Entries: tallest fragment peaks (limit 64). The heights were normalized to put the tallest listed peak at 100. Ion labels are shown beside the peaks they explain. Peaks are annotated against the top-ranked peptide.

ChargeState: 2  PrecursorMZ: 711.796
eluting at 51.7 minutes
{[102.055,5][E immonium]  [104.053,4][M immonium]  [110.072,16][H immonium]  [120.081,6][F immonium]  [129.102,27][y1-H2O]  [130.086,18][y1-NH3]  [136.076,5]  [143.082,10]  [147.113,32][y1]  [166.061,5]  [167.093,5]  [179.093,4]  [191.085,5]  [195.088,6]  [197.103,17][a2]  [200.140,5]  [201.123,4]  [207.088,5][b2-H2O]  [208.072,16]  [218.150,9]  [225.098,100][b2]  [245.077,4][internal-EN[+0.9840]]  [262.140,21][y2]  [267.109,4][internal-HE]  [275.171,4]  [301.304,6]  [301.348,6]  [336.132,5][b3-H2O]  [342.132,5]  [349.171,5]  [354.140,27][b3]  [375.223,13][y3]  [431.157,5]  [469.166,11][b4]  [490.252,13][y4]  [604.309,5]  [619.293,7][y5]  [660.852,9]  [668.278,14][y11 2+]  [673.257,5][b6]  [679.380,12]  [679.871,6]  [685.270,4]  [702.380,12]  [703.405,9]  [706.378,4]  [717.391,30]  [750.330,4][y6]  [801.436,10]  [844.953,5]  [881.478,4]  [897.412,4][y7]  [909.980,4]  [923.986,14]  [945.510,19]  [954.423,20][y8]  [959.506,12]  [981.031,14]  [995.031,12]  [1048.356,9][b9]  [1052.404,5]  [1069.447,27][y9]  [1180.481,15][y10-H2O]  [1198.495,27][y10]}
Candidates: {"SHEN[+0.9840]GFMEDLDK": 0.99}
Modifications: deamidation on N4 | Share of listed intensity explained: 61% | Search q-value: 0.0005 | Protein's organism: Mus musculus | Precursor neutral mass: 1421.577 Da | Order not fixed by the main ion series: none

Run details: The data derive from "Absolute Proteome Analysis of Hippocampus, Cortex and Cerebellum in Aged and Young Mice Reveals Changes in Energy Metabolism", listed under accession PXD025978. Source organism: Mus musculus. Sample conditions: strain: C57BL/10J; extract: SDS lysate, MED FASP LysC and trypsin digest. Proteins were digested with trypsin. The peptide ions were fragmented by HCD; the mass spectrometer was Q Exactive HF.